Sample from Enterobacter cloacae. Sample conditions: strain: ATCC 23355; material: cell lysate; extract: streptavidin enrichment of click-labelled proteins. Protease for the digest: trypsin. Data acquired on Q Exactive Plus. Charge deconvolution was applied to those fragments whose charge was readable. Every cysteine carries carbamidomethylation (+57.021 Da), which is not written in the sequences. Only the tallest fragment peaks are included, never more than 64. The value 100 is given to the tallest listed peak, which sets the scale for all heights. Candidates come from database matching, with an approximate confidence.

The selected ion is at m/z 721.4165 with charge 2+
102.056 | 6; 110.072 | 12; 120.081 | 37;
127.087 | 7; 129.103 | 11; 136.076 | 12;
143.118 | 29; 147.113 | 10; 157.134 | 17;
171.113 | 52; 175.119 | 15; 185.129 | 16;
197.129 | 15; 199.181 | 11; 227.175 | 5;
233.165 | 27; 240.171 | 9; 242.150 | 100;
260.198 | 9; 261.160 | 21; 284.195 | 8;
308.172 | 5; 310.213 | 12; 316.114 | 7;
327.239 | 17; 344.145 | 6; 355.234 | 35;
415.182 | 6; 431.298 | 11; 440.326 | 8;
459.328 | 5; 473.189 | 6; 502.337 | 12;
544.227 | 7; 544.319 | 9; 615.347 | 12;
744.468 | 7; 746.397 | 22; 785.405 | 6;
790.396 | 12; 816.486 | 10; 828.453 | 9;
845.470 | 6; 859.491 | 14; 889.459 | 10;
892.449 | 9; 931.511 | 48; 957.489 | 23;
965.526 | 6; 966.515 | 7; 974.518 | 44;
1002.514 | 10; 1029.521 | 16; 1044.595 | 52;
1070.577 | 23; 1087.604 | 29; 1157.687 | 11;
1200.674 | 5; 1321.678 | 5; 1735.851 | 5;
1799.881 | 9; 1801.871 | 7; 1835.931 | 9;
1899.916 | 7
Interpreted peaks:
  147.113 y_1
  260.198 y_2
  431.298 y_3
  502.337 y_4
  744.468 y_6
  859.491 y_7
  974.518 y_8
  1087.604 y_9
  171.113 b_2
  242.150 b_3
  355.234 b_4
  129.103 y_1-H2O
  957.489 y_8-NH3
  1070.577 y_9-NH3
  143.118 a_2
  327.239 a_4
  344.145 int. LDD
  473.189 int. LDDE
  102.056 immonium E
Best match: GLALLDDELAK[Carbamyl]LK
Chance of being right: 90%
Modified residues: carbamylation on K11
Elemental formula: C64H112N16O21
Theoretical neutral mass: 1440.8188 Da
Explained intensity: 44%
Bonds covered: 10 of 12
Protein: Alanine--tRNA ligase (alaS, A0A7H8UDQ4)
Protein's organism: Enterobacter cloacae
Measured neutral mass: 1440.818 Da
Order not shown by the fragments: G1-L2, E8-L9